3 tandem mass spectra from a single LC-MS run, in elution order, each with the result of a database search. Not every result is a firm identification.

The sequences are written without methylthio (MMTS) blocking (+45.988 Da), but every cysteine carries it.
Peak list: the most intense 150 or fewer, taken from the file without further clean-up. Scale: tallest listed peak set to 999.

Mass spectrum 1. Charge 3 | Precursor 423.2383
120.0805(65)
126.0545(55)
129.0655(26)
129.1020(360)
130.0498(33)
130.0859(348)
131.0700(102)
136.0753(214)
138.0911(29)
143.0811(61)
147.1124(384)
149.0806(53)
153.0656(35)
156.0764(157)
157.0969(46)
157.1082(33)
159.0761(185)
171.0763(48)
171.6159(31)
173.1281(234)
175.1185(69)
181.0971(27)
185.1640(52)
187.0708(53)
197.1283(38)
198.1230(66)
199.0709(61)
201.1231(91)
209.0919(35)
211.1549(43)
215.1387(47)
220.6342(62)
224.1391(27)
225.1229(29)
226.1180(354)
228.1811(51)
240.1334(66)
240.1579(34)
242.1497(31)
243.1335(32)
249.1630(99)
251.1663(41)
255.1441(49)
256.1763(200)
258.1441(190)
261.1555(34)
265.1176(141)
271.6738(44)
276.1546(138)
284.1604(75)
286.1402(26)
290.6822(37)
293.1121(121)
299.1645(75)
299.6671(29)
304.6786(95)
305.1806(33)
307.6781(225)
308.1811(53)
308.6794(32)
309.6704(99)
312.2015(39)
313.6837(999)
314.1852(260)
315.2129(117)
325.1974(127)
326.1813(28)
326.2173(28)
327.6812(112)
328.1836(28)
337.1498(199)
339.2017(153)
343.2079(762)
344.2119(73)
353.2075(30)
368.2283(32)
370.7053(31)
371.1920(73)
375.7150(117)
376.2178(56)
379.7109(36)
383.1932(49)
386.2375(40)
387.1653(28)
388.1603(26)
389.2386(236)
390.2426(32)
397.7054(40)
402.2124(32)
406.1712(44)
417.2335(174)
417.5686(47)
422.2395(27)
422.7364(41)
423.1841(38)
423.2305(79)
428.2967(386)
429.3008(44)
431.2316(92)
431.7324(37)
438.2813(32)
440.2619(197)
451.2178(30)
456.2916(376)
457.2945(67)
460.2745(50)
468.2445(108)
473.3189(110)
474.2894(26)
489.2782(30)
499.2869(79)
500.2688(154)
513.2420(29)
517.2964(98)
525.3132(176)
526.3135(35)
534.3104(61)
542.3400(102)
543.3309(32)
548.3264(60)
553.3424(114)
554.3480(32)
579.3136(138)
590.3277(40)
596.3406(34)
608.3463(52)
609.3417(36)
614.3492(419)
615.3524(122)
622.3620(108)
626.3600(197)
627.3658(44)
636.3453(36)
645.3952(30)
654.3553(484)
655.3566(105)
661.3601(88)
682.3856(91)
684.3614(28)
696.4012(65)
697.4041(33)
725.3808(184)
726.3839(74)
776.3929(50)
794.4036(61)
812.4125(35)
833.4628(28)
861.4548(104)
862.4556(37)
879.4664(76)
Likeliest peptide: RVSLS(-18.01)EPQLEK (medium); or RVSLSE(-18.01)PQLEK (very low)
The doubt is over which residue is modified.
Marked peaks (best match):
120.0805,b2-NH3++
129.1020,y1-H2O
130.0859,y1-NH3
147.1124,y1
171.0763,internal-S(-18.01)E-CO
173.1281,internal-SL-CO
198.1230,internal-PQ-CO
199.0709,internal-S(-18.01)E
201.1231,internal-SL
215.1387,internal-LE-CO
225.1229,internal-LE-H2O
226.1180,internal-PQ
228.1811,a2
242.1497,internal-QL
243.1335,internal-LE
256.1763,b2
258.1441,y2-H2O
276.1546,y2
299.1645,y5-NH3++
299.6671,y5-NH3++ isotope
307.6781,y5++
308.1811,y5++ isotope
308.6794,y5++ 2nd isotope
315.2129,a3
325.1974,b3-H2O
326.1813,b3-NH3
327.6812,b6++
328.1836,b6++ isotope
339.2017,internal-PQL
343.2079,b3
344.2119,b3 isotope
371.1920,internal-QLE
389.2386,y3
390.2426,y3 isotope
397.7054,y7-H2O++
417.2335,p-H2O+++
417.5686,p-H2O+++ isotope
428.2967,a4
429.3008,a4 isotope
431.2316,b8-H2O++
431.7324,b8-H2O++ isotope
438.2813,b4-H2O
456.2916,b4
457.2945,b4 isotope
468.2445,internal-EPQL
499.2869,y4-H2O
500.2688,y4-NH3
517.2964,y4
525.3132,b5
526.3135,b5 isotope
596.3406,y5-H2O
614.3492,y5
615.3524,y5 isotope
626.3600,a6
627.3658,a6 isotope
636.3453,b6-H2O
654.3553,b6
655.3566,b6 isotope
725.3808,y6-H2O
726.3839,y6-H2O isotope
794.4036,y7-H2O
812.4125,y7
861.4548,b8-H2O
862.4556,b8-H2O isotope
879.4664,b8

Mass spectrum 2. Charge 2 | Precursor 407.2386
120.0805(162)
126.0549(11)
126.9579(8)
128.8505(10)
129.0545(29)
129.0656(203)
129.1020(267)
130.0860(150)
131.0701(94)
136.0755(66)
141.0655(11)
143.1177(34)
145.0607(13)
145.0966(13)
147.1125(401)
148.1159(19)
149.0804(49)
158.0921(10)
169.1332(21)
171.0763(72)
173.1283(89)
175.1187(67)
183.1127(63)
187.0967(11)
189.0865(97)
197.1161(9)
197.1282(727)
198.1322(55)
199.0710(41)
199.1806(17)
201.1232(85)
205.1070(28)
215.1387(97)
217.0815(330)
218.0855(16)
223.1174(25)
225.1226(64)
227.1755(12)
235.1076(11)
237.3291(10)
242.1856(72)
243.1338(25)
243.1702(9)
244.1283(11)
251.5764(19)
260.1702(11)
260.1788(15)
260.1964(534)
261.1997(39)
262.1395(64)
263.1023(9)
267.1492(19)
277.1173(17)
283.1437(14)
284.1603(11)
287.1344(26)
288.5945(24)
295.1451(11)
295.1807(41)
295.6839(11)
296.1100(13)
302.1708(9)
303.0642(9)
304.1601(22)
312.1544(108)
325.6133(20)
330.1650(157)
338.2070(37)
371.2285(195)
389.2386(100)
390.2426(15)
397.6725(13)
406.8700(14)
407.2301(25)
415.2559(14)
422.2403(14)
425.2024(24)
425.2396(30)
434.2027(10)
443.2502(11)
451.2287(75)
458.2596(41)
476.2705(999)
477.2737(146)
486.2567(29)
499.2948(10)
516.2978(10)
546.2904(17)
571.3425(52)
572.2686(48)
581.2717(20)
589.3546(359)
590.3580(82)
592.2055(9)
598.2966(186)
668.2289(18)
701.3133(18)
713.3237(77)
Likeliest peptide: E(-18.01)ILSELK (fairly high)
Marked peaks:
129.1020,y1-H2O
130.0860,y1-NH3
147.1125,y1
148.1159,y1 isotope
173.1283,internal-LS-CO
183.1127,internal-LS-H2O
189.0865,internal-SE-CO
197.1282,a2
198.1322,a2 isotope
199.0710,internal-SE-H2O
199.1806,internal-IL-CO
201.1232,internal-LS
215.1387,internal-EL-CO
217.0815,internal-SE
218.0855,internal-SE isotope
225.1226,b2
227.1755,internal-IL
242.1856,y2-H2O
243.1338,internal-EL
243.1702,y2-NH3
260.1964,y2
261.1997,y2 isotope
295.1807,y5++
295.6839,y5++ isotope
312.1544,internal-LSE-H2O
330.1650,internal-LSE
338.2070,b3
371.2285,y3-H2O
389.2386,y3
390.2426,y3 isotope
425.2396,b4
443.2502,internal-ILSE
458.2596,y4-H2O
476.2705,y4
477.2737,y4 isotope
571.3425,y5-H2O
589.3546,y5
590.3580,y5 isotope

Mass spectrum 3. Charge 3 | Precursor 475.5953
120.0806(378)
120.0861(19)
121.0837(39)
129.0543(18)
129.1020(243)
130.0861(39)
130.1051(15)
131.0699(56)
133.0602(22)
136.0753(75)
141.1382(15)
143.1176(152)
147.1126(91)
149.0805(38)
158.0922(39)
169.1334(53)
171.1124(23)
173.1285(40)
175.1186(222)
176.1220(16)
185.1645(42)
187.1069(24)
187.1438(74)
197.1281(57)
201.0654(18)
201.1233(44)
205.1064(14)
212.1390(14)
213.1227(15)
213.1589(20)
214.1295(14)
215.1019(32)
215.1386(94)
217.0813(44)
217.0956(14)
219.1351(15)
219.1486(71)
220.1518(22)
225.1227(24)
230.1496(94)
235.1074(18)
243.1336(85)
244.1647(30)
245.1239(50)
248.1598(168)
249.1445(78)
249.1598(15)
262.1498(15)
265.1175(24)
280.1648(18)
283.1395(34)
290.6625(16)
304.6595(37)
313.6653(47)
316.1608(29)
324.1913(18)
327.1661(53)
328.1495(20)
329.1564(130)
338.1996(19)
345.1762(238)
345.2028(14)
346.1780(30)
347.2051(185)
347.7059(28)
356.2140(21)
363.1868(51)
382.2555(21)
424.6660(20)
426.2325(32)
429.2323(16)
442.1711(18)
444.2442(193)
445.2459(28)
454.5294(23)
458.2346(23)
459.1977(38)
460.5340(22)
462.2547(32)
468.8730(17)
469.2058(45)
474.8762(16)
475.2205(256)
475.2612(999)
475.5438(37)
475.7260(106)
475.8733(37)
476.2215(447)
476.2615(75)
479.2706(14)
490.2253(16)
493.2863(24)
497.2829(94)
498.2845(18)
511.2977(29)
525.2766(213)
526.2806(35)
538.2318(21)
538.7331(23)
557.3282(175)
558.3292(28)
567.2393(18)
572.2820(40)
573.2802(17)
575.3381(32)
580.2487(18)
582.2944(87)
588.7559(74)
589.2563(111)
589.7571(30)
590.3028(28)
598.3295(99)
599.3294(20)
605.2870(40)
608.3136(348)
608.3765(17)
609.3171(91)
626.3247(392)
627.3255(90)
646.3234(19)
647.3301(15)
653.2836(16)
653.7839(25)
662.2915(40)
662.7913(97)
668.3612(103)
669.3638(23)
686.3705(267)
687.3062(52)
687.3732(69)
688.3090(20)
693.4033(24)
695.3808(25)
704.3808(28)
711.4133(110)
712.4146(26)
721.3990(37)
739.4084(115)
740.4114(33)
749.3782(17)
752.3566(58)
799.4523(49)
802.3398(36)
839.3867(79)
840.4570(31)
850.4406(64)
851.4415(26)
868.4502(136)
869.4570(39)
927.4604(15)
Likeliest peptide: not identified

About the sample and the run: This sample is of Marchantia polymorpha origin. enzyme=trypsin. Precursors were fragmented using HCD; instrument: Orbitrap Exploris 480.